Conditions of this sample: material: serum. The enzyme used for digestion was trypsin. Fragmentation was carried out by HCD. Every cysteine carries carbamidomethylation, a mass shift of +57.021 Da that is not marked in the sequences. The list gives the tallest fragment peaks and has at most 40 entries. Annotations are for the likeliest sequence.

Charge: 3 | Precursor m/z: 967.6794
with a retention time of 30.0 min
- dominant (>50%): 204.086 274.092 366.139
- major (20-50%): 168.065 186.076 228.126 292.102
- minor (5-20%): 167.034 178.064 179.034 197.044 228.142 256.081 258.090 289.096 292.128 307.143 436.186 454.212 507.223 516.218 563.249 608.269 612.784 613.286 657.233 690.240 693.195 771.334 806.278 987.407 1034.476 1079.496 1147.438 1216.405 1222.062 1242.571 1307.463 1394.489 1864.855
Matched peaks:
307.143 → y2 +CK
436.186 → y3 +E
507.223 → y4 +A
608.269 → y5 +T
771.334 → y6 +Y
987.407 → y8 +TD
1147.438 → y9 +C
1307.463 → y10 +C
1394.489 → y11 +S
289.096 → b2 +CQ
693.195 → b5 +CDE
806.278 → b6 +L
1216.405 → b9 +CSY
Putative peptide: CQCDELCSYYQSCCTDYTAECK
How sure: 99%
Formula: C114H169N31O46S6 | Error: +0.1 ppm | Matched intensity: 18% | Bonds covered: 13 of 21 | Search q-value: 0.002 | Neutral mass: 2900.016 Da